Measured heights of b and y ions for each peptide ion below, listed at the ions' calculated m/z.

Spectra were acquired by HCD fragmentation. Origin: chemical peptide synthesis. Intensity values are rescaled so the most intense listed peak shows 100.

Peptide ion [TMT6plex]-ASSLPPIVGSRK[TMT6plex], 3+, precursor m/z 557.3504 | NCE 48
266.69:1 [y2 2+]
301.21:27 [b1]
310.21:6 [y3 2+]
338.72:2 [y4 2+]
376.28:38 [y1]
388.24:35 [b2]
444.80:1 [y6 2+]
475.27:99 [b3]
493.32:17 [y7 2+]
532.38:1 [y2]
541.85:23 [y8 2+]
588.36:100 [b4]
598.39:3 [y9 2+]
619.41:1 [y3]
676.43:6 [y4]
685.41:3 [b5]
775.50:6 [y5]
888.58:3 [y6]
895.55:2 [b7]
985.64:12 [y7]
1082.69:15 [y8]

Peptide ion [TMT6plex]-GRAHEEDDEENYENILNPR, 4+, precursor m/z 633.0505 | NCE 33
175.12:15 [y1]
272.17:22 [y2]
386.21:22 [y3]
466.54:4 [b10 3+]
499.30:59 [y4]
504.56:4 [b11 3+]
512.75:7 [b7 2+]
558.91:4 [b12 3+]
570.27:33 [b8 2+]
612.38:15 [y5]
634.79:41 [b9 2+]
677.63:7 [b15 3+]
699.31:44 [b10 2+]
726.43:41 [y6]
756.33:100 [b11 2+]
837.86:15 [b12 2+]
855.47:19 [y7]
902.38:11 [b13 2+]
959.41:15 [b14 2+]

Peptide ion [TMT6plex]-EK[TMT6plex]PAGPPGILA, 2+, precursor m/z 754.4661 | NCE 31
203.14:3 [y2]
359.21:3 [b1]
470.30:2 [y5]
471.29:14 [b5 2+]
519.82:15 [b6 2+]
567.35:11 [y6]
568.35:3 [b7 2+]
596.86:54 [b8 2+]
624.37:2 [y7]
653.40:100 [b9 2+]
709.94:60 [b10 2+]
716.47:8 [b2]
792.46:3 [y9]
884.56:4 [b4]
941.58:10 [b5]
1149.72:2 [y10]
1192.71:2 [b8]
1305.79:2 [b9]

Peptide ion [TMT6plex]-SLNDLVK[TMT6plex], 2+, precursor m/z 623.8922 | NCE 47
317.20:95 [b1]
376.28:72 [y1]
430.29:21 [b2]
475.34:24 [y2]
544.33:17 [b3]
588.43:15 [y3]
659.36:100 [b4]
703.46:3 [y4]
772.44:12 [b5]
817.50:3 [y5]
871.51:3 [b6]
930.58:1 [y6]

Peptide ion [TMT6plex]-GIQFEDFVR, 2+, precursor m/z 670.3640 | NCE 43
175.12:99 [y1]
274.19:11 [y2]
287.19:43 [b1]
400.28:37 [b2]
421.26:100 [y3]
528.33:56 [b3]
536.28:20 [y4]
665.33:3 [y5]
675.40:18 [b4]
804.45:12 [b5]
812.39:6 [y6]
919.47:59 [b6]
940.45:4 [y7]
1053.54:3 [y8]
1066.54:7 [b7]
1165.61:5 [b8]

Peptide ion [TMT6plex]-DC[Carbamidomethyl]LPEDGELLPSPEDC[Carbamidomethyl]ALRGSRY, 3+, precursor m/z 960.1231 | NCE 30
345.20:2 [b1]
491.75:9 [y8 2+]
505.23:2 [b2]
549.26:2 [y9 2+]
618.31:4 [b3]
754.35:3 [y13 2+]
844.41:1 [b5]
867.44:2 [y15 2+]
960.47:100 [y17 2+]
1017.98:1 [y18 2+]
1131.03:3 [y20 2+]
1145.50:3 [b8]
1258.58:2 [b9]
1371.67:2 [b10]

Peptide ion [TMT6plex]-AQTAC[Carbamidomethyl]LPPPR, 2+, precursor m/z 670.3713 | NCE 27
175.12:31 [y1]
272.17:8 [y2]
301.21:45 [b1]
369.22:18 [y3]
429.27:24 [b2]
466.28:97 [y4]
530.31:17 [b3]
579.36:13 [y5]
601.35:14 [b4]
739.39:13 [y6]
761.38:32 [b5]
810.43:12 [y7]
874.47:100 [b6]
911.48:20 [y8]
971.52:11 [b7]
1039.54:27 [y9]

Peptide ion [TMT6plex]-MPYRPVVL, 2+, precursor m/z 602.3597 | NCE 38
132.10:5 [y1]
231.17:23 [y2]
361.21:100 [b1]
389.22:43 [b4 2+]
427.29:9 [y4]
437.74:3 [b5 2+]
458.26:6 [b2]
487.28:17 [b6 2+]
536.81:16 [b7 2+]
583.39:4 [y5]
621.33:19 [b3]
746.46:3 [y6]
777.43:4 [b4]
843.51:78 [y7]
973.55:2 [b6]

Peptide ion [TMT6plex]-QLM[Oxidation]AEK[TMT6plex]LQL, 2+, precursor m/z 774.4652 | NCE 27
260.16:3 [y2]
358.23:41 [b1]
471.31:25 [b2]
588.35:23 [b6 2+]
618.35:9 [b3]
644.89:50 [b7 2+]
689.39:5 [b4]
708.92:100 [b8 2+]
730.50:21 [y4]
818.43:16 [b5]
859.55:7 [y5]
930.58:12 [y6]
1077.62:9 [y7]
1190.70:14 [y8]

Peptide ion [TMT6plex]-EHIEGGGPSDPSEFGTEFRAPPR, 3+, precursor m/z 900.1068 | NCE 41
175.12:29 [y1]
272.17:9 [y2]
359.21:69 [b1]
369.22:36 [y3]
372.22:14 [y6 2+]
426.72:7 [b6 2+]
440.26:27 [y4]
455.24:13 [b7 2+]
496.27:100 [b2]
589.31:19 [y10 2+]
604.79:11 [b10 2+]
609.36:34 [b3]
697.35:7 [y12 2+]
738.40:38 [b4]
743.43:10 [y6]
745.87:100 [y13 2+]
795.42:12 [b5]
852.44:19 [b6]
909.46:28 [b7]
1030.54:7 [y9]
1045.48:7 [y20 2+]
1093.55:7 [b9]
1208.57:35 [b10]
1490.74:16 [y13]

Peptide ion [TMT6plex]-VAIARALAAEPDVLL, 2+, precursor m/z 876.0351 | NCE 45
132.10:7 [y1]
245.19:18 [y2]
329.24:84 [b1]
400.28:100 [b2]
462.81:11 [b7 2+]
498.33:30 [b8 2+]
513.36:81 [b3]
533.85:21 [b9 2+]
598.37:48 [b10 2+]
646.90:10 [b11 2+]
704.41:70 [b12 2+]
740.50:12 [b5]
811.54:6 [b6]
924.62:4 [b7]
995.66:9 [b8]
1066.69:7 [b9]
1195.74:12 [b10]
1407.82:22 [b12]
1422.83:1 [y14]

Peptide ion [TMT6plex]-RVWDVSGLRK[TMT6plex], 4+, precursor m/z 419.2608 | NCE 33
193.64:12 [b1 2+]
243.17:3 [b2 2+]
323.23:2 [y3 2+]
336.21:4 [b3 2+]
351.74:10 [y4 2+]
376.28:44 [y1]
393.73:96 [b4 2+]
395.26:53 [y5 2+]
433.59:12 [b9 3+]
443.26:7 [b5 2+]
444.80:100 [y6 2+]
485.34:3 [b2]
486.78:13 [b6 2+]
502.31:87 [y7 2+]
515.29:71 [b7 2+]
571.83:13 [b8 2+]
595.35:24 [y8 2+]
644.88:11 [y9 2+]
1029.57:3 [b7]

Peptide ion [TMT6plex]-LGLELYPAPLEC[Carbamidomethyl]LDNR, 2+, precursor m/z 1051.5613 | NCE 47
175.12:34 [y1]
289.16:100 [y2]
343.25:43 [b1]
400.28:85 [b2]
404.19:4 [y3]
513.36:49 [b3]
517.27:3 [y4]
642.40:86 [b4]
677.30:8 [y5]
755.49:23 [b5]
806.35:2 [y6]
918.55:9 [b6]
1016.48:3 [y8]
1086.64:1 [b8]
1184.57:4 [y10]
1347.64:1 [y11]

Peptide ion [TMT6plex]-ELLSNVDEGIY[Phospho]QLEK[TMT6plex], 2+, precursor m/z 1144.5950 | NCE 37
359.21:93 [b1]
376.28:100 [y1]
472.30:94 [b2]
505.32:45 [y2]
585.38:67 [b3]
618.40:37 [y3]
672.41:39 [b4]
746.46:20 [y4]
786.46:51 [b5]
885.52:26 [b6]
989.49:24 [y5]
1000.55:55 [b7]
1102.57:9 [y6]
1129.59:19 [b8]
1159.60:23 [y7]
1186.62:22 [b9]
1288.64:11 [y8]
1299.70:14 [b10]
1403.67:14 [y9]
1502.73:5 [y10]
1542.73:5 [b11]
1616.78:5 [y11]
1703.81:7 [y12]